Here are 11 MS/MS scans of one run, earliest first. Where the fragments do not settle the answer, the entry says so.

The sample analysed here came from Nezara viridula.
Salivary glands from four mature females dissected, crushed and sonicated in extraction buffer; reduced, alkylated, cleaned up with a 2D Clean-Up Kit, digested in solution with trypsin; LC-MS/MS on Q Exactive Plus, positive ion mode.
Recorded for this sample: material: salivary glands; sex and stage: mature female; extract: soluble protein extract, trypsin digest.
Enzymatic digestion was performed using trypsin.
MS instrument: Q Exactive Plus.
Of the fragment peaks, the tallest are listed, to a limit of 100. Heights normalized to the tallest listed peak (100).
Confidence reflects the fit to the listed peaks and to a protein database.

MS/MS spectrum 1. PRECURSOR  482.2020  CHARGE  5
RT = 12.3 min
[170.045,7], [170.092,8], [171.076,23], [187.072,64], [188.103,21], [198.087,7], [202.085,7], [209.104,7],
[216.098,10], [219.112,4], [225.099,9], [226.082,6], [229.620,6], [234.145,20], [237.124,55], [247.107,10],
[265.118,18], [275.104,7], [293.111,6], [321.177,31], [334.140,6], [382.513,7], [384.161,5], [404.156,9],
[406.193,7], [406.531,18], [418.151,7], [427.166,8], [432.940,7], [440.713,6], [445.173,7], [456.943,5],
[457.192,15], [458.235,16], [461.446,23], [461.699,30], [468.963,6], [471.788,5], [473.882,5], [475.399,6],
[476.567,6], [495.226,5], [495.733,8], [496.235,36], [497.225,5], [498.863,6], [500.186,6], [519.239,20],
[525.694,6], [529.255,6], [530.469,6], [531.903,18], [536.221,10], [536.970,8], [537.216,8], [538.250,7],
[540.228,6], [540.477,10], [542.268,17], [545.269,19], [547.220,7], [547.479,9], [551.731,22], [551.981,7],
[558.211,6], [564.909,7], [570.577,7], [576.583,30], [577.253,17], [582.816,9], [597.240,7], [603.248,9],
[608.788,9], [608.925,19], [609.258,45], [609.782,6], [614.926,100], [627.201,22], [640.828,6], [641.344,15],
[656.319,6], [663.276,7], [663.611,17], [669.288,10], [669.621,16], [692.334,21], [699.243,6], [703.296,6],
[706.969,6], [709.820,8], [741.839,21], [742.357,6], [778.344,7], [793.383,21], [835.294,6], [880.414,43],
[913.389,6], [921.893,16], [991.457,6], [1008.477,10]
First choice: GENTYN[+0.9840]GDHSDAHQSTFSHSSK (prob. 0.85)
Marked peaks: y17^3+ (614.926); b2 (187.072); y8 (880.414); y9-17^2+ (496.235); y3 (321.177); y16^3+ (576.583); y7 (793.383); y6 (692.334); y2 (234.145); y14^3+ (519.239); y5 (545.269); y17^2+ (921.893); y4 (458.235); y18^3+ iso1 (669.621); y18^3+ (669.288); y9 (1008.477); y11^2+ (608.788); y9-18^2+ (495.733); y13^2+ (709.820); b5-18 (547.220); y11^3+ (406.193); y14^2+ (778.344); y10^3+ (382.513); y8^2+ (440.713); y9-17 (991.457); y4^2+ (229.620)

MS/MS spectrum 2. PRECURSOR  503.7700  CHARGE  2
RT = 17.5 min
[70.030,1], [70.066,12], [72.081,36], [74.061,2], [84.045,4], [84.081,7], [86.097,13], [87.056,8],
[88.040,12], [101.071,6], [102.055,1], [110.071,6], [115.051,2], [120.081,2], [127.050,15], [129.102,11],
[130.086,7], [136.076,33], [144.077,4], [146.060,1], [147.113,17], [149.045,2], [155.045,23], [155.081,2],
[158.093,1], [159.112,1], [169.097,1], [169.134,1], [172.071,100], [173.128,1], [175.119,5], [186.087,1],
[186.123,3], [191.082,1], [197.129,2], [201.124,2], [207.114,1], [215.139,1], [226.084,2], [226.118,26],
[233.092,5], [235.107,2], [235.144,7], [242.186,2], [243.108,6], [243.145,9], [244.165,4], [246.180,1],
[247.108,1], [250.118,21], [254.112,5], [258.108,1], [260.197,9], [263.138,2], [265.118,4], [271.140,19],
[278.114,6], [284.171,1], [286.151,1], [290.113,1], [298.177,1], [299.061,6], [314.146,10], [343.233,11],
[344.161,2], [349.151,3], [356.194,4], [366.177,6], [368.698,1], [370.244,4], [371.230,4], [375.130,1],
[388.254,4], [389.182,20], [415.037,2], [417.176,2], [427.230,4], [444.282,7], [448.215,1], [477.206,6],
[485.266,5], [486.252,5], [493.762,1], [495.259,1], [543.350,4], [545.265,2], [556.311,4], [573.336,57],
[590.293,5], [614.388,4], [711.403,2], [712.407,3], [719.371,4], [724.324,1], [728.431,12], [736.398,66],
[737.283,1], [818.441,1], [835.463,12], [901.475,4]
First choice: NYNAVTPVK via the M+1 peak (prob. 0.90)
Marked peaks: Imm-V (72.081); Imm-Y (136.076); a2 (250.118); y1 (147.113); y7 (728.431); Imm-P (70.066); y1-18 (129.102); y3 (343.233); a1 (87.056); y1-17 (130.086); Imm-K-17 (84.081); y4 (444.282); b2 (278.114); y6 (614.388); y5 (543.350); y7-17 iso1 (712.407); int YNA (349.151); Imm-T (74.061); y7-17 (711.403); b3-17 (375.130); y2 (246.180); int VTP (298.177)

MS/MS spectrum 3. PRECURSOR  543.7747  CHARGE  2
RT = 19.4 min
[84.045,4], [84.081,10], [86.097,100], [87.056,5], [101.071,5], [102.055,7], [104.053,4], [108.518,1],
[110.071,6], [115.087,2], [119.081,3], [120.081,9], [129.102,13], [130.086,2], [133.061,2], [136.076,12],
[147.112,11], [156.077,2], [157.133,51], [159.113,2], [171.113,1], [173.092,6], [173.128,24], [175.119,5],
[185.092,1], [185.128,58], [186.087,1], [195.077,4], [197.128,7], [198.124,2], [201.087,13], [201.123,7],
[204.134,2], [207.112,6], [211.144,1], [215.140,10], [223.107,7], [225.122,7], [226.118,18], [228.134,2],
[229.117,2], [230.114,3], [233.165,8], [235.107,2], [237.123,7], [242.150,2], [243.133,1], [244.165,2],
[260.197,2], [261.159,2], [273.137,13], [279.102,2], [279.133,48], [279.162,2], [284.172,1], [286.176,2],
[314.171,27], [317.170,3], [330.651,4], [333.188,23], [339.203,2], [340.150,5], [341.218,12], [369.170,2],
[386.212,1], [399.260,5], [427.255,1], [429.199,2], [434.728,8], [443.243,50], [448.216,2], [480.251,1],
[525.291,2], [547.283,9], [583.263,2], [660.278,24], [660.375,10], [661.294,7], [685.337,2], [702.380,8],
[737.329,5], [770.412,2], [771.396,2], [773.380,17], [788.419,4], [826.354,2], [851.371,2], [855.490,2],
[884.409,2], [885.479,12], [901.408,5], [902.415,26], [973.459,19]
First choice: IAEIDPDTGR (prob. 0.99)
Marked peaks: Imm-L/I (86.097); b2 (185.128); a2 (157.133); b3 (314.171); y8 (902.415); y3 (333.188); y9 (973.459); y7 (773.380); y5^2+ (273.137); int AE (201.087); int EI-28 (215.140); int EI-18 (225.122); int ID-28 (201.123); Imm-E (102.055); int AE-28 (173.092); y1 (175.119); a4 (399.260); y6^2+ (330.651); Imm-E-18 (84.045); y4 (448.216); a3 (286.176); int AEID (429.199); y8-18 (884.409); int ID (229.117); int EI (243.133); b4 (427.255)

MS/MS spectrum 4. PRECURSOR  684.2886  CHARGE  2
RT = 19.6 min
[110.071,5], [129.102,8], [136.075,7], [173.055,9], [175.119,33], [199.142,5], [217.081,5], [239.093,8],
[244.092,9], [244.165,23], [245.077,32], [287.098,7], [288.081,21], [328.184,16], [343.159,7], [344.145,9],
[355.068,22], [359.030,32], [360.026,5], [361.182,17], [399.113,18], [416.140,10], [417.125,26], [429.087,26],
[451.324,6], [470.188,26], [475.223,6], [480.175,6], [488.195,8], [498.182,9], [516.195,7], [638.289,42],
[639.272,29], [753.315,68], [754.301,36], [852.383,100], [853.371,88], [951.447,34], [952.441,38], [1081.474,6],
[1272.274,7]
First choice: GDN[+0.9840]EVVDYNADR (prob. 0.85)
Marked peaks: y7 (852.383); y6 (753.315); y5 (638.289); y8 (951.447); y1 (175.119); int N[+0.9840]E (245.077); b4 (417.125); b3 (288.081); b4-18 (399.113); y3 (361.182); int EVV (328.184); b5-18 (498.182); b2 (173.055); int N[+0.9840]EV (344.145); a5 (488.195); Imm-Y (136.075); b5 (516.195); y4 (475.223); int N[+0.9840]E-28 (217.081); int VV (199.142)

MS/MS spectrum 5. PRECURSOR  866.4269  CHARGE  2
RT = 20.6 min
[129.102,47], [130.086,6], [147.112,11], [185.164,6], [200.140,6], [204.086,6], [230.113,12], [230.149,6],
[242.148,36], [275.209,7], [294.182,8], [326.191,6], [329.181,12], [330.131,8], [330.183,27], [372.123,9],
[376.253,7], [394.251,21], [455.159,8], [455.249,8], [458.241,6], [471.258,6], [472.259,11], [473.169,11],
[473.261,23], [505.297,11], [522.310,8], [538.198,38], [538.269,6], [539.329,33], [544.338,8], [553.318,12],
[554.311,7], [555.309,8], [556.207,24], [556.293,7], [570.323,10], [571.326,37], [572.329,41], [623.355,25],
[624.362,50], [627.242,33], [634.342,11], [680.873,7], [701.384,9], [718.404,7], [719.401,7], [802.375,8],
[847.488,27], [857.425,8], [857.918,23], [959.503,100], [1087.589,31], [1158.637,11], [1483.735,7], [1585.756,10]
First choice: C[+39.9949]EVTTAKPLDEETKK (prob. 0.70)
Marked peaks: y8 (959.503); y1-18 (129.102); b6-18 (627.242); y9 (1087.589); b5-18 (556.207); parent-17^2+ (857.918); y4 (505.297); b4 (473.169); y10 (1158.637); y5 (634.342); y1 (147.112); b14 (1585.756); b3 (372.123); b4-18 (455.159); parent-18^2+ (857.425); y3 (376.253); y2 (275.209); y12^2+ (680.873); y8-18^2+ (471.258); y1-17 (130.086)

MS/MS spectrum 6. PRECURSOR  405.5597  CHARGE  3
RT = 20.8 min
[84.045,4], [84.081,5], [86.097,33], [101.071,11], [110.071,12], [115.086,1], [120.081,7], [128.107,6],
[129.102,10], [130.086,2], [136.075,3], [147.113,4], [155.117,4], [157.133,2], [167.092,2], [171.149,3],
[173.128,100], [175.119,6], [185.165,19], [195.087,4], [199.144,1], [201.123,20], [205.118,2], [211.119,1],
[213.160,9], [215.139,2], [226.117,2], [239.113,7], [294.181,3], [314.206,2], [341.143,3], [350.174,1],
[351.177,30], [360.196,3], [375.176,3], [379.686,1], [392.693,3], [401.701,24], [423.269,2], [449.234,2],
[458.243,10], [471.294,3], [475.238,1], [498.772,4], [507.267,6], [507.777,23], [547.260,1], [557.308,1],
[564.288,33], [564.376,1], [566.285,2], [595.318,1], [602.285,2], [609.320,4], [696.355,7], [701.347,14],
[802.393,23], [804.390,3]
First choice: TVVITHGFANR (prob. 0.99)
Marked peaks: a2 (173.128); Imm-L/I (86.097); y5 (564.288); y6^2+ (351.177); y7^2+ (401.701); y9^2+ (507.777); y7 (802.393); b2 (201.123); int VI-28 (185.165); y6 (701.347); Imm-H (110.071); y8^2+ (458.243); int VI (213.160); int TH (239.113); Imm-F (120.081); y4 (507.267); y1 (175.119); int HG (195.087); y9-18^2+ (498.772); int VV-28 (171.149); y3 (360.196); y7-18^2+ (392.693); y8-18^2+ (449.234); int IT (215.139); int HG-28 (167.092); int VIT (314.206); y10^2+ (557.308); y5-17 (547.260); int VV (199.144); int TH-28 (211.119)

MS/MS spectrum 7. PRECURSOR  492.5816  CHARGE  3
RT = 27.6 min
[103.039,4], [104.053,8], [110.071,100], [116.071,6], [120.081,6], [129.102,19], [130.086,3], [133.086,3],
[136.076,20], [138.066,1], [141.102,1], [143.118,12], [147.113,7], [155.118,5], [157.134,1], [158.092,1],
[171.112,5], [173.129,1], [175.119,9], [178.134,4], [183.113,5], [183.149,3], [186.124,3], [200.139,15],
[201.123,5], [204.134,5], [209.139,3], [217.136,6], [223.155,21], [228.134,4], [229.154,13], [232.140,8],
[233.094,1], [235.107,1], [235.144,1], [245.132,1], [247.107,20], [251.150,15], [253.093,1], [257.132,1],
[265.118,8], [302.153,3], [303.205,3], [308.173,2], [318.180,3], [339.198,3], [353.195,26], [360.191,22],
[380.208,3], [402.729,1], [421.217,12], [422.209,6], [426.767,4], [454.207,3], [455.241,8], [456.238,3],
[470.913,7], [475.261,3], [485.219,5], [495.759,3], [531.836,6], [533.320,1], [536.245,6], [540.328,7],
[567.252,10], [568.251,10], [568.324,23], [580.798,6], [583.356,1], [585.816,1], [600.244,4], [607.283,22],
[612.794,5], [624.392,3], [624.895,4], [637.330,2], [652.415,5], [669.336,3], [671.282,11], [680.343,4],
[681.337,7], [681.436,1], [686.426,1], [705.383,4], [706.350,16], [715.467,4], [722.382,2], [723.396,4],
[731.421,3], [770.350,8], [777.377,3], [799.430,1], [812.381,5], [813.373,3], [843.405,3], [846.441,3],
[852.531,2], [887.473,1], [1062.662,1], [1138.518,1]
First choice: HIFGIHVADYM[+15.9949]R via the M+1 peak (prob. 0.99)
Marked peaks: Imm-H (110.071); b6^2+ (353.195); b5 (568.324); y5-64 (607.283); a2 (223.155); Imm-Y (136.076); y6-64 (706.350); b2 (251.150); int GI-28 (143.118); y3-64 (421.217); y5 (671.282); y1 (175.119); b4 (455.241); y6 (770.350); Imm-M (104.053); a5 (540.328); parent-64^3+ (470.913); y7-64^2+ (422.209); Imm-F (120.081); y4-64 (536.245); y10-64^2+ (580.798); y10^2+ (612.794); y3 (485.219); int GI (171.112); b6 (705.383); y4 (600.244); y7-64 (843.405); y11^2+ (669.336); y7^2+ (454.207); int IFG (318.180); b3-18 (380.208); b9^2+ (495.759); int GIH (308.173); y1-17 (158.092); b7^2+ (402.729)

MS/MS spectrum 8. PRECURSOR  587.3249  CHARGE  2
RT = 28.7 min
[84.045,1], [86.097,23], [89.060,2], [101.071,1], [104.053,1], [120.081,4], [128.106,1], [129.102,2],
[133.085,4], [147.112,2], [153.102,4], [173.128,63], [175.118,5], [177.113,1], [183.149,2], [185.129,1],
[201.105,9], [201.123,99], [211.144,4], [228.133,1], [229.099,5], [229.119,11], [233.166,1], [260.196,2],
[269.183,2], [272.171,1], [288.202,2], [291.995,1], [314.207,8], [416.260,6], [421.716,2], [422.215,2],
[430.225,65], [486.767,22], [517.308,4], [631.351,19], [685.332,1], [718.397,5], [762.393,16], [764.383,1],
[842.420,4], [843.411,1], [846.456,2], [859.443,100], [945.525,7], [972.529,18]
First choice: TVLPMNTQIR via the M+1 peak (prob. 0.90)
Marked peaks: y7 (859.443); b2 (201.123); y7^2+ (430.225); a2 (173.128); Imm-L/I (86.097); y8^2+ (486.767); y5 (631.351); y8 (972.529); y6 (762.393); int PM-28 (201.105); b3 (314.207); y3 (416.260); y1 (175.118); int PM (229.099); y4 (517.308); int LP (211.144); y7-17 (842.420); y2 (288.202); int LP-28 (183.149); y7-17^2+ iso1 (422.215); y7-17^2+ (421.716); Imm-Q (101.071); Imm-M (104.053); Imm-Q-17 (84.045); int PMNTQI (685.332)

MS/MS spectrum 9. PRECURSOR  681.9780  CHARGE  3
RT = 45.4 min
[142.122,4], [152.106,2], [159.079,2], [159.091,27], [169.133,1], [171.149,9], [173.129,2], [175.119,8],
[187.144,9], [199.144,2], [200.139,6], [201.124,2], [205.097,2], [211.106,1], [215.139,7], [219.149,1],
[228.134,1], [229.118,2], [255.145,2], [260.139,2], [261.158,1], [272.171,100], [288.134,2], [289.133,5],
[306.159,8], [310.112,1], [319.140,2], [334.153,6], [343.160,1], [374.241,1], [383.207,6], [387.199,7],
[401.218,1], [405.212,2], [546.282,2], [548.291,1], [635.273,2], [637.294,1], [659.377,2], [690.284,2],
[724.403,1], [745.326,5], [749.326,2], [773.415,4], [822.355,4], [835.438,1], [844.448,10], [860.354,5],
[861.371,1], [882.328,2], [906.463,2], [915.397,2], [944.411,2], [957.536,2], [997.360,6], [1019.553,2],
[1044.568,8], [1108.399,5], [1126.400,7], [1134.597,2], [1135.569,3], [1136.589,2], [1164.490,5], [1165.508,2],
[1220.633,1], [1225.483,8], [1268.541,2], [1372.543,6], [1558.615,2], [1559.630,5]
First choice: LTWFVEN[+0.9840]GHVDGWDDPR (prob. 0.95)
Marked peaks: y2 (272.171); Imm-W (159.091); a2 (187.144); y1 (175.119); int WF-28 (306.159); b2 (215.139); y3 (387.199); b3-18 (383.207); int WF (334.153); y6 (745.326); y7 (860.354); y14^2+ (822.355); int VE-28 (201.124); int TW (288.134); int VE (229.118); y15^2+ (915.397); int TW-28 (260.139); y11 (1268.541); y12-18^2+ (690.284); y2-17 (255.145); b3 (401.218); b4 (548.291); int N[+0.9840]GH (310.112); int VE-18 (211.106)

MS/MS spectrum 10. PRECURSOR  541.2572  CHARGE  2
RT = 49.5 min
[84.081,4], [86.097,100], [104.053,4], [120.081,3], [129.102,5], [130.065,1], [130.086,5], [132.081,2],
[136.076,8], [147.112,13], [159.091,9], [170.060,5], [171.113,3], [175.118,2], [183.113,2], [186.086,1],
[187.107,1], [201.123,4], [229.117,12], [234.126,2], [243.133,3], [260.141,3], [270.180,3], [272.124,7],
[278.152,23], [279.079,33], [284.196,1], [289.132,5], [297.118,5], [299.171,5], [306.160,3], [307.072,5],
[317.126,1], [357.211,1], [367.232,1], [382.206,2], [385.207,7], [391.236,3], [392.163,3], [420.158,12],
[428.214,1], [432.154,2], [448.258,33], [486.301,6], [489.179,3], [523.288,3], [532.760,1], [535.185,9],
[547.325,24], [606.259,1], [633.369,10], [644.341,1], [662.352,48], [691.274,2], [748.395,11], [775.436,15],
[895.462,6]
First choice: C[+39.9949]YLDVGLMK (prob. 0.75)
Marked peaks: Imm-L/I (86.097); y6 (662.352); y4 (448.258); a2 (279.079); y5 (547.325); y2 (278.152); y7 (775.436); y1 (147.112); b3 (420.158); int LD (229.117); b4 (535.185); Imm-Y (136.076); int LDVG (385.207); int DVG (272.124); y1-18 (129.102); y1-17 (130.086); b2 (307.072); Imm-K-17 (84.081); Imm-M (104.053); int LD-28 (201.123); y3 (391.236); a3 (392.163); int VGL (270.180); y2-18 (260.141); int GL (171.113); b6 (691.274); y6-18 (644.341)

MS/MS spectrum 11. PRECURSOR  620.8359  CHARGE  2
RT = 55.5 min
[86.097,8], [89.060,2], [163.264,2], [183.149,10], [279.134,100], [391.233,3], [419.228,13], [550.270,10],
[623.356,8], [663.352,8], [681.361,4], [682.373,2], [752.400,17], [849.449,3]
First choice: EPPIMLAPIPY (prob. 0.90)
Marked peaks: y2 (279.134); b7 (752.400); b4-18 (419.228); b5-18 (550.270); b6-18 (663.352); int PPIMLA (623.356); Imm-L/I (86.097); b6 (681.361); b8 (849.449)